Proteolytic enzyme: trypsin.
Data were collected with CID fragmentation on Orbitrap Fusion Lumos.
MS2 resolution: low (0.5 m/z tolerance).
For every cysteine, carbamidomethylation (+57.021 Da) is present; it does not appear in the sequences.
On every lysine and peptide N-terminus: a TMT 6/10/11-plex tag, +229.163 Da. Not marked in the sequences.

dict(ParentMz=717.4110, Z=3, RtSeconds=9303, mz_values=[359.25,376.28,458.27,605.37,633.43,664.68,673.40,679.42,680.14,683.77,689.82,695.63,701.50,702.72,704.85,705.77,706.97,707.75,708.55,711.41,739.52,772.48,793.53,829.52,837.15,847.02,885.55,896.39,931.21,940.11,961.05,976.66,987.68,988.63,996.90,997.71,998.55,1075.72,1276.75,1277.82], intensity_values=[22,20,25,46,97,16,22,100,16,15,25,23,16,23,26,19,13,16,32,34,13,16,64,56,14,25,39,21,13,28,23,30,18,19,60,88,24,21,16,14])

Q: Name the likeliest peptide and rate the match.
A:
1) TFSLDKDIVTNVSPR | 0.99

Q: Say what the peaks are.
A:
359.25 y3
458.27 y4
673.40 y6
772.48 y7
885.55 y8
679.42 y10^2+
837.15 y13^2+
633.43 b7^2+
689.82 b8^2+
739.52 b9^2+
847.02 b11^2+
896.39 b12^2+
940.11 b13^2+
988.63 b14^2+
931.21 b13-H2O^2+
793.53 y12^2+ or b5
711.41 p-H2O^3+

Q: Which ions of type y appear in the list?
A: y3, y4, y6, y7, y8, y10 and y13.

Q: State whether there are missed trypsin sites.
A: missed=1; after K6.